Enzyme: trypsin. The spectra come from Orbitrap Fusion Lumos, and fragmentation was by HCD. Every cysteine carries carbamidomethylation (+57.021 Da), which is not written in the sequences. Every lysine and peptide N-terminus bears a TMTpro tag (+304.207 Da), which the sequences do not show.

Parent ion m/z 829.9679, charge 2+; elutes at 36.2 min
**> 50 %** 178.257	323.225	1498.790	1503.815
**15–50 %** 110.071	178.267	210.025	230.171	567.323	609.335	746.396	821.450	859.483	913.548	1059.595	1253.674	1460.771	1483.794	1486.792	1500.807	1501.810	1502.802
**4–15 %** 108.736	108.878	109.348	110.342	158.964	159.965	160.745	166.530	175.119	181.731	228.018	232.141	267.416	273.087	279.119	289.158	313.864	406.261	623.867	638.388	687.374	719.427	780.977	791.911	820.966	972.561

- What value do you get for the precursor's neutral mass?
  The m/z less the proton mass (1.00728), all multiplied by 2, is 1657.921 Da.

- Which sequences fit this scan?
  TGHSLLHTLYGR (99%)

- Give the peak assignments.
  110.071 [imm(H)] | 175.119 [y1] | 232.141 [y2] | 406.261 [b1] | 567.323 [b8-H2O(2+)] | 609.335 [y5] | 623.867 [b9-H2O(2+)] | 687.374 [b4] | 746.396 [y6] | 820.966 [precursor-H2O(2+)] | 821.450 [precursor-NH3(2+)] | 859.483 [y7] | 913.548 [b6] | 972.561 [y8] | 1059.595 [y9] | 1253.674 [y11]

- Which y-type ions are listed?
  y1, y2, y5, y6, y7, y8, y9 and y11.